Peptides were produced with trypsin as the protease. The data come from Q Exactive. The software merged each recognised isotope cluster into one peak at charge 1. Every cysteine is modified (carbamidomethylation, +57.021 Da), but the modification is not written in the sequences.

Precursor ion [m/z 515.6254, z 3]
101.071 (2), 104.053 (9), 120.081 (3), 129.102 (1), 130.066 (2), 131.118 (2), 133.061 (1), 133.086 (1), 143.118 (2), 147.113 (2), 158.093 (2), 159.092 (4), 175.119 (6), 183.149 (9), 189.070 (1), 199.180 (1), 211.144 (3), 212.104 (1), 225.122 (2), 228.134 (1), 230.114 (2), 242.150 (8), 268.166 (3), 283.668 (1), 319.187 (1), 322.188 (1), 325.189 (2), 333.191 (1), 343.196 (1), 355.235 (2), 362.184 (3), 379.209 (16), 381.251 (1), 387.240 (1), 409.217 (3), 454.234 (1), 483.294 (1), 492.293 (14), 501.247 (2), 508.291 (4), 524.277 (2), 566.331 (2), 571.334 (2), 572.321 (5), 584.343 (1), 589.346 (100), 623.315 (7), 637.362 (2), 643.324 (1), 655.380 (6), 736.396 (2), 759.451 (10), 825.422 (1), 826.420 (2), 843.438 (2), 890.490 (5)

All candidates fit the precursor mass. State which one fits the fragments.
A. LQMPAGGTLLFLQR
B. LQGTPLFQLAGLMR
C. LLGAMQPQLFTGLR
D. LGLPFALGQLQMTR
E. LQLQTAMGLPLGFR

Candidate E. Matched fragment ions of the b and y series: 2 for A, 2 for B, 2 for C, 2 for D and 13 for E.

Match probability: 99%
Assigned peaks: 101.071 = imm Q | 104.053 = imm M | 120.081 = imm F | 158.093 = y1-NH3 | 175.119 = y1 | 183.149 = internal LP-CO | 189.070 = internal MG | 211.144 = internal LP | 212.104 = internal QT-H2O | 225.122 = b2-NH3 | 230.114 = internal QT | 242.150 = b2 | 268.166 = internal GLP | 322.188 = y2 | 325.189 = internal LQT-H2O | 343.196 = internal LQT | 355.235 = b3 | 362.184 = y3-NH3 | 379.209 = y3 | 381.251 = internal GLPL | 483.294 = b4 | 492.293 = y4 | 566.331 = b5-H2O | 572.321 = y5-NH3 | 584.343 = b5 | 589.346 = y5 | 637.362 = b6-H2O | 655.380 = b6 | 759.451 = y7 | 825.422 = b8-H2O | 826.420 = b8-NH3 | 843.438 = b8 | 890.490 = y8